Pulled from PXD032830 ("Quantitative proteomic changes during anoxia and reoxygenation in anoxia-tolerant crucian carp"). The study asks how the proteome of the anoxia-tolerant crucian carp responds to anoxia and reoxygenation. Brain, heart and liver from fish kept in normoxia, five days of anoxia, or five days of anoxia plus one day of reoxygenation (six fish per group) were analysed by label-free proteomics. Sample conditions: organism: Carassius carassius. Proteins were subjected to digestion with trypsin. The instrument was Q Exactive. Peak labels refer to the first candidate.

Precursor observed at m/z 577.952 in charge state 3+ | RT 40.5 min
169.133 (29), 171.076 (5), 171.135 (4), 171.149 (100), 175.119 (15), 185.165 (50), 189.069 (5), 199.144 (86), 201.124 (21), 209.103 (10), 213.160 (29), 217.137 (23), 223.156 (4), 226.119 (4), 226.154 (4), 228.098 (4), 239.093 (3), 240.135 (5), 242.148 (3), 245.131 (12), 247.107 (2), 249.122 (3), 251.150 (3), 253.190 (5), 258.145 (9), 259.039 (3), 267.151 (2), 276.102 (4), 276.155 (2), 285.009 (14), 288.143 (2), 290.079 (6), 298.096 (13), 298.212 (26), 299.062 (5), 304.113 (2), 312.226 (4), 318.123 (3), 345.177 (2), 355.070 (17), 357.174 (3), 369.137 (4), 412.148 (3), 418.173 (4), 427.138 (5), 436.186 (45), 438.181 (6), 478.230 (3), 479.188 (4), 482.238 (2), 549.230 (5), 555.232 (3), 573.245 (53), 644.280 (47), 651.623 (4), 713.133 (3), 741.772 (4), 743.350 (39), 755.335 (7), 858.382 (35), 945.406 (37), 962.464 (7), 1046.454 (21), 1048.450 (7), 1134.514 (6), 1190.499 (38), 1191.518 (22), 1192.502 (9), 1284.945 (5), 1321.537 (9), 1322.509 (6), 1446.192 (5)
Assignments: 276.155 is y2 | 436.186 is y3 | 573.245 is y4 | 644.280 is y5 | 743.350 is y6 | 858.382 is y7 | 945.406 is y8 | 1046.454 is y9 | 199.144 is b2 | 298.212 is b3 | 258.145 is y2-H2O | 418.173 is y3-H2O | 555.232 is y4-H2O | 171.149 is a2 | 185.165 is int. VL-CO | 189.069 is int. MG | 209.103 is int. AH | 213.160 is int. VL | 217.137 is int. LM-CO | 245.131 is int. LM | 276.102 is int. MGS | 290.079 is int. C[Carbamidomethyl]E | 298.096 is int. HC[Carbamidomethyl] | 304.113 is int. TSD | 312.226 is int. VVL | 369.137 is int. AHC[Carbamidomethyl] | 427.138 is int. HC[Carbamidomethyl]E
Best candidate: VVVLMGSTSDVAHC[Carbamidomethyl]EK
Match confidence: 0.99
Modifications: carbamidomethylation on C14; Molecular formula: C72H122N20O25S2; Monoisotopic mass: 1730.8331 Da; Backbone bonds with an ion: 10 of 15; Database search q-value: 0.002; Precursor neutral mass: 1730.834 Da